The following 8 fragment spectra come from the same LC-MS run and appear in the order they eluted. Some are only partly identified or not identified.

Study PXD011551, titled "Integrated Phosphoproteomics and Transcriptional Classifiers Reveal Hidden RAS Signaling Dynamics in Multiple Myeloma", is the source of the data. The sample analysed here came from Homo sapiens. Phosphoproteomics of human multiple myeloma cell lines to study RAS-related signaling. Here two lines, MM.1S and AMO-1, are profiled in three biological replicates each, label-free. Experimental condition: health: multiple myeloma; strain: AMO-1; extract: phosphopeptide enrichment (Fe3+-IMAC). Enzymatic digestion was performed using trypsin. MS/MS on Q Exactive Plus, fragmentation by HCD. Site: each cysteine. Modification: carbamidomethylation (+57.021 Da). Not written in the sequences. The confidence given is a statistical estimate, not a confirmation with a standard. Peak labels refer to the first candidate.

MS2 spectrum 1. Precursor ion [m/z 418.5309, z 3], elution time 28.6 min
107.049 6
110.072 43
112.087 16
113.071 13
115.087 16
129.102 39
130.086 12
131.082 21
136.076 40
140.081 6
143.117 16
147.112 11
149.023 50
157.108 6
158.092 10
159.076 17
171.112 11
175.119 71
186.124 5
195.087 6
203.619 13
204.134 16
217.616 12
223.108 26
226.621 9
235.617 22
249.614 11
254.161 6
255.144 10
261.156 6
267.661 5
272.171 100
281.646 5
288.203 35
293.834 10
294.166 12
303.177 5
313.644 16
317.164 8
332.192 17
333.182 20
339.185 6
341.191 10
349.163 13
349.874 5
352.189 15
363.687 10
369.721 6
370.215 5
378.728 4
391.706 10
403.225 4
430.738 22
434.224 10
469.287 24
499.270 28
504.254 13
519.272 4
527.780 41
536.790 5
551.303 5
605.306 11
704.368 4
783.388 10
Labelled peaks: {"y(1)+ +R": 175.119, "y(2)+ +P": 272.171, "b(2)+ +TG": 159.076, "b(4)++ +HR": 226.621, "b(5)+ +V": 551.303, "y(1)-H2O+": 157.108, "y(1)-NH3+": 158.092, "y(2)-H2O+": 254.161, "y(2)-NH3+": 255.144, "y(3)-H3PO4+": 341.191, "y(4)-H3PO4+": 504.254, "y(5)-H3PO4+": 605.306, "y(6)-H3PO4+": 704.368, "y(7)-H3PO4++": 430.738, "y(8)-H3PO4++": 499.270, "y(9)-H3PO4++": 527.780, "b(4)-H2O+": 434.224, "b(4)-H2O++": 217.616, "a(2)+": 131.082, "int GH": 195.087, "int HR": 294.166, "Imm-H": 110.072, "Imm-R-NH3": 112.087, "Imm-Y": 136.076}
Likeliest peptide: TGHRVTYS[Phospho]PR
Posterior probability: 99%
Calculated mass: 1252.5714 Da
Mass error: -0.4 ppm
Intensity explained: 50%
Bonds covered: 5 of 9
Measured neutral mass: 1252.571 Da

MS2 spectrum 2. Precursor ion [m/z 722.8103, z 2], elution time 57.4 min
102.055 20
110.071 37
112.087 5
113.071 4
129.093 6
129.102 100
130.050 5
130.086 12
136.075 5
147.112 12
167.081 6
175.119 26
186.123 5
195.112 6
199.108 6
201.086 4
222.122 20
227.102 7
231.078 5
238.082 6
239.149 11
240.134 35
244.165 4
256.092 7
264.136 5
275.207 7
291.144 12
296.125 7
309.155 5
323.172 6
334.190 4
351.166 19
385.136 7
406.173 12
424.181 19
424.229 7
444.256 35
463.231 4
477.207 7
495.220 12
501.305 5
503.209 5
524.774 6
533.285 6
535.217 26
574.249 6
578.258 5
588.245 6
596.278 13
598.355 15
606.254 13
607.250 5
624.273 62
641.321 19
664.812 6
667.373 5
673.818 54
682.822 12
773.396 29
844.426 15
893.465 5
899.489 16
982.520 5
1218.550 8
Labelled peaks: {"y(1)+ +R": 175.119, "y(4)+ +PTA": 444.256, "b(2)+ +KG": 186.123, "b(5)+ +SDD": 503.209, "b(6)+ +A": 574.249, "y(7)-H3PO4+": 773.396, "y(8)-H3PO4+": 844.426, "y(12)-H3PO4+": 1218.550, "p-H3PO4++": 673.818, "Imm-R-NH3": 112.087, "Imm-Y": 136.075}
Likeliest peptide: KGSDDAPYS[Phospho]PTAR
Posterior probability: 99%
Calculated mass: 1443.6031 Da
Mass error: +2.0 ppm
Intensity explained: 22%
Bonds covered: 5 of 12
Measured neutral mass: 1443.606 Da

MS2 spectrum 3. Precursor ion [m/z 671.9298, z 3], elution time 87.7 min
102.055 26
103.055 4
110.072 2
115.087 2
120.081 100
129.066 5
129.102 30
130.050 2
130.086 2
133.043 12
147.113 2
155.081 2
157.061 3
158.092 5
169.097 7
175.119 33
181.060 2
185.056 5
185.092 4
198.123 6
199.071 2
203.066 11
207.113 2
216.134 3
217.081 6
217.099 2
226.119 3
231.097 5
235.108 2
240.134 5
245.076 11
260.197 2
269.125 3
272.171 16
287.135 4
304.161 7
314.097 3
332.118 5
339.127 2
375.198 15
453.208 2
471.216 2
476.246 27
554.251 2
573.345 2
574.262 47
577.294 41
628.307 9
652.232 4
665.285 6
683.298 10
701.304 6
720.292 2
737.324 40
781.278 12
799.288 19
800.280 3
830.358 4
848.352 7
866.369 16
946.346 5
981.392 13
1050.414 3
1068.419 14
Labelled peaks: {"y(1)+ +R": 175.119, "y(2)+ +E": 304.161, "y(3)+ +A": 375.198, "y(4)+ +T": 476.246, "y(5)+ +T": 577.294, "y(6)+ +C": 737.324, "y(7)+ +E": 866.369, "y(8)+ +D": 981.392, "y(9)+ +S": 1068.419, "b(2)+ +KS": 216.134, "b(7)+": 799.288, "b(8)+ +F": 946.346, "y(1)-NH3+": 158.092, "y(2)-NH3+": 287.135, "y(6)-NH3+": 720.292, "y(7)-H2O+": 848.352, "y(9)-H2O+": 1050.414, "b(2)-H2O+": 198.123, "b(5)-H3PO4+": 471.216, "b(6)-H2O+": 652.232, "b(7)-H3PO4+": 701.304, "b(7)-H2O+": 781.278, "int SD-H2O": 185.056, "int DT-H2O": 199.071, "int SD": 203.066, "int FS-CO": 207.113, "int DT": 217.081, "int FS-H2O": 217.099, "int TE": 231.097, "int FS": 235.108, "int DE": 245.076, "Imm-E": 102.055, "Imm-F": 120.081, "Imm-C(cam)": 133.043}
Likeliest peptide: KSS[Phospho]ADTEFSDECTTAER
Posterior probability: 80%
Close rivals: KS[Phospho]SADTEFSDECTTAER 20%
Measured neutral mass: 2012.768 Da

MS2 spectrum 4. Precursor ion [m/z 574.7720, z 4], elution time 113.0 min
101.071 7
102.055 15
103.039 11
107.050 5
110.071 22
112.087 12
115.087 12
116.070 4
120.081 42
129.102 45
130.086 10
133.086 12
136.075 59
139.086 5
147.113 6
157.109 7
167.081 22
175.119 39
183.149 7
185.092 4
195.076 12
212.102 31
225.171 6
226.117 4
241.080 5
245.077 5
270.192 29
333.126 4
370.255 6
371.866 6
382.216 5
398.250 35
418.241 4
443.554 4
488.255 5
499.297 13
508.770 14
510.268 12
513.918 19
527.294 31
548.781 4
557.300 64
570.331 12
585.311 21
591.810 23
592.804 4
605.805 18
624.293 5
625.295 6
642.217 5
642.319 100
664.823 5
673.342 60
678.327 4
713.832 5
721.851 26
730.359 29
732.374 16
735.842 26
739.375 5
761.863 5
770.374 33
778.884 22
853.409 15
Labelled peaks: {"y(1)+ +R": 175.119, "y(4)+ +NAQ": 488.255, "y(5)+ +P": 585.311, "y(6)+ +F": 732.374, "y(8)++ +QR": 508.770, "y(9)++ +P": 557.300, "y(9)+++": 371.866, "b(2)+ +RL": 270.192, "b(3)+ +Q": 398.250, "b(4)+ +E": 527.294, "b(5)+ +D": 642.319, "b(6)+ +P": 739.375, "b(7)+ +N": 853.409, "y(1)-H2O+": 157.109, "y(9)-NH3++": 548.781, "y(10)-H3PO4++": 591.810, "y(11)-H3PO4++": 673.342, "y(12)-H3PO4++": 730.359, "y(13)-H3PO4++": 778.884, "b(4)-NH3+": 510.268, "b(5)-NH3+": 625.295, "a(3)+": 370.255, "a(4)+": 499.297, "int PN": 212.102, "int PQ": 226.117, "int ED": 245.077, "int PQR": 382.216, "Imm-Q": 101.071, "Imm-E": 102.055, "Imm-R-NH3": 112.087, "Imm-F": 120.081, "Imm-Y": 136.075}
Likeliest peptide: RLQEDPNYS[Phospho]PQRFPNAQR
Posterior probability: 99%
Calculated mass: 2295.0546 Da
Mass error: +1.9 ppm
Intensity explained: 67%
Bonds covered: 12 of 17
Measured neutral mass: 2295.059 Da

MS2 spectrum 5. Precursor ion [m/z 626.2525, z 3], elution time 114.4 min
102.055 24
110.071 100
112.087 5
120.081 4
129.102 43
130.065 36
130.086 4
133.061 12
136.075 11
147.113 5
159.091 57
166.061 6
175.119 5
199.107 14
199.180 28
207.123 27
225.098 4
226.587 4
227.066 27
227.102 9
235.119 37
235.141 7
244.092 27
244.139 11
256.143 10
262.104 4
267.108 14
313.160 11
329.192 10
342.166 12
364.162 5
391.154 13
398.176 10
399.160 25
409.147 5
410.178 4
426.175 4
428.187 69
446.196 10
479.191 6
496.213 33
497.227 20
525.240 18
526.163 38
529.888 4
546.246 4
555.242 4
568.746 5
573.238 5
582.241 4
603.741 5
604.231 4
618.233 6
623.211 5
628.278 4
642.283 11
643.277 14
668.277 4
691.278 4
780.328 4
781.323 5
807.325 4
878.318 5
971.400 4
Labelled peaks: {"y(1)+ +N": 133.061, "y(2)+ +E": 262.104, "y(3)+ +H": 399.160, "y(4)+ +P": 496.213, "y(5)+ +F": 643.277, "y(6)+ +H": 780.328, "b(2)+ +RS": 244.139, "b(4)+ +S[Phospho]D": 526.163, "b(5)+ +P": 623.211, "b(11)++": 691.278, "y(2)-H2O+": 244.092, "y(4)-NH3+": 479.191, "b(3)-H3PO4+": 313.160, "b(4)-H3PO4+": 428.187, "b(5)-H3PO4+": 525.240, "b(7)-H2O+": 878.318, "b(10)-H3PO4++": 568.746, "b(11)-H3PO4++": 642.283, "int PH-CO": 207.123, "int SH": 225.098, "int PH": 235.119, "int HE": 267.108, "int PHE": 364.162, "Imm-E": 102.055, "Imm-H": 110.071, "Imm-R-NH3": 112.087, "Imm-F": 120.081, "Imm-W": 159.091}
Likeliest peptide: RSS[Phospho]DPWSNSHFPHEN
Posterior probability: 90%
Close rivals: RS[Phospho]SDPWSNSHFPHEN 5%
Calculated mass: 1875.7326 Da
Mass error: +1.6 ppm
Intensity explained: 62%
Bonds covered: 9 of 14
Measured neutral mass: 1875.736 Da

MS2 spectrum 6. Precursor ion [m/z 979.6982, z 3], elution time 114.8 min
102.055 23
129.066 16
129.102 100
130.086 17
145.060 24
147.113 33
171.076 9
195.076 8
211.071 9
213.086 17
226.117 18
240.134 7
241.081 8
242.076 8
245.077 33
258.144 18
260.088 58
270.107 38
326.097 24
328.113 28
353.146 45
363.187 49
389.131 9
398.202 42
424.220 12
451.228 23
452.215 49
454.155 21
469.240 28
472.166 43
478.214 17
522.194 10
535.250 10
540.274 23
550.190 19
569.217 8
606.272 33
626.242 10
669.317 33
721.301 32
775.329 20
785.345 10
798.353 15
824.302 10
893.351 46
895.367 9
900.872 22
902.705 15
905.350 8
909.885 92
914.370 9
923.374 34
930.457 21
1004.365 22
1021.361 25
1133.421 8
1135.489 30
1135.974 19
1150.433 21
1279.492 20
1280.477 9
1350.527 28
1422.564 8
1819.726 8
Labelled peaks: {"y(1)+ +K": 147.113, "y(3)+ +SE": 363.187, "y(4)+ +D": 478.214, "y(5)+ +Q": 606.272, "y(6)+ +D": 721.301, "y(8)+ +GD": 893.351, "y(11)+ +EEQ": 1279.492, "y(12)+ +A": 1350.527, "y(14)++ +KA": 775.329, "y(17)++ +PGD": 909.885, "b(2)+ +SG": 145.060, "b(3)+ +D": 260.088, "b(4)+ +E": 389.131, "y(1)-H2O+": 129.102, "y(1)-NH3+": 130.086, "y(2)-H2O+": 258.144, "y(10)-NH3+": 1133.421, "y(17)-H2O++": 900.872, "y(22)-H3PO4++": 1135.489, "b(3)-H2O+": 242.076, "b(5)-H3PO4+": 472.166, "b(6)-H3PO4+": 569.217, "b(7)-H3PO4+": 626.242, "int DE": 245.077, "int PGD": 270.107, "int PGDK": 398.202, "int PGDKA": 469.240, "int PGDKAA": 540.274, "int PGS[Phospho]EV": 550.190, "Imm-E": 102.055}
Likeliest peptide: SGDET[Phospho]PGS[Phospho]EVPGDKAAEEQGDDQDSEK
Posterior probability: 99%
Calculated mass: 2936.0758 Da
Mass error: -1.0 ppm
Intensity explained: 61%
Bonds covered: 13 of 26
Measured neutral mass: 2936.073 Da

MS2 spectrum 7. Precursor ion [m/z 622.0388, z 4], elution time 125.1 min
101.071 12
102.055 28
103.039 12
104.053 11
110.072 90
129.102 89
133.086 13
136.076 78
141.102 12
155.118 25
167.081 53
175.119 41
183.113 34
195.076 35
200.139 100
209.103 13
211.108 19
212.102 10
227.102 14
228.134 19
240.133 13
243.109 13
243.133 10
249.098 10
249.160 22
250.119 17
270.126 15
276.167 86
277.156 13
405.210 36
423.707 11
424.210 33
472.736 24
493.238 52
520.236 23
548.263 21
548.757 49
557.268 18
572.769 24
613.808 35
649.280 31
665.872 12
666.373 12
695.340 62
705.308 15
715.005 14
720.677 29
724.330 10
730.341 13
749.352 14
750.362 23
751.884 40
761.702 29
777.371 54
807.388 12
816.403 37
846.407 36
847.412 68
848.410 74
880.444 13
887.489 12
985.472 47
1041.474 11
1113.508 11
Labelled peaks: {"y(1)+ +R": 175.119, "y(2)+ +T": 276.167, "y(3)+ +E": 405.210, "y(4)+ +D": 520.236, "y(5)+ +E": 649.280, "y(6)+ +K": 777.371, "y(7)+ +A": 848.410, "y(8)+ +H": 985.472, "y(8)++": 493.238, "y(9)++ +Q": 557.268, "y(10)++ +I": 613.808, "y(11)++ +Y": 695.340, "y(12)++ +L": 751.884, "y(13)++ +E": 816.403, "y(14)++ +K": 880.444, "b(2)+ +NL": 228.134, "y(9)-H2O++": 548.263, "y(9)-NH3++": 548.757, "b(2)-NH3+": 211.108, "a(2)+": 200.139, "int HA": 209.103, "int EL": 243.133, "int LY-CO": 249.160, "int LY": 277.156, "Imm-Q": 101.071, "Imm-E": 102.055, "Imm-H": 110.072, "Imm-Y": 136.076}
Likeliest peptide: NLS[Phospho]DSEKELYIQHAKEDETR
Posterior probability: 60%
Close rivals: NLSDS[Phospho]EKELYIQHAKEDETR 40%
Measured neutral mass: 2484.126 Da

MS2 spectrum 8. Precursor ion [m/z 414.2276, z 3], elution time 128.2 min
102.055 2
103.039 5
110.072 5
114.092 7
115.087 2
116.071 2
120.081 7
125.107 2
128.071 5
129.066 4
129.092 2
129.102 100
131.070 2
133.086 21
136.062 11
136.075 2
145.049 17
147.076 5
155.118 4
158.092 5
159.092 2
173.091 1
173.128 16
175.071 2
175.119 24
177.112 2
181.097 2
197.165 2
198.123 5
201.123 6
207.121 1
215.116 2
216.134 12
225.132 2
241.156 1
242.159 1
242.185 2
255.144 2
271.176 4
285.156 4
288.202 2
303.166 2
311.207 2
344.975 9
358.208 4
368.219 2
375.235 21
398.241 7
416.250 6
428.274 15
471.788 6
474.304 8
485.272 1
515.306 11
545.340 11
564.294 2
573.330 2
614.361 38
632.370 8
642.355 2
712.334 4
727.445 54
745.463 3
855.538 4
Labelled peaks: {"y(1)+ +R": 175.119, "y(2)+ +L": 288.202, "y(3)+ +S": 375.235, "y(4)+ +V": 474.304, "y(5)+ +A": 545.340, "y(6)+ +S[Phospho]": 712.334, "y(10)++": 564.294, "b(2)+ +LS": 201.123, "b(4)+ +SK": 416.250, "y(1)-NH3+": 158.092, "y(2)-NH3+": 271.176, "y(3)-NH3+": 358.208, "y(6)-H3PO4+": 614.361, "y(7)-H3PO4+": 727.445, "y(8)-H3PO4+": 855.538, "y(8)-H3PO4++": 428.274, "y(9)-H3PO4++": 471.788, "y(10)-H3PO4++": 515.306, "b(4)-H2O+": 398.241, "a(2)+": 173.128, "int SS-CO": 147.076, "int SS": 175.071, "int SK-H2O": 198.123, "int SK": 216.134, "int KL": 242.185, "int SSK-H2O": 285.156, "int SSK": 303.166}
Likeliest peptide: LSSKLS[Phospho]AVSLR
Posterior probability: 99%
Calculated mass: 1239.6588 Da
Mass error: +1.7 ppm
Intensity explained: 53%
Bonds covered: 9 of 10
Measured neutral mass: 1239.661 Da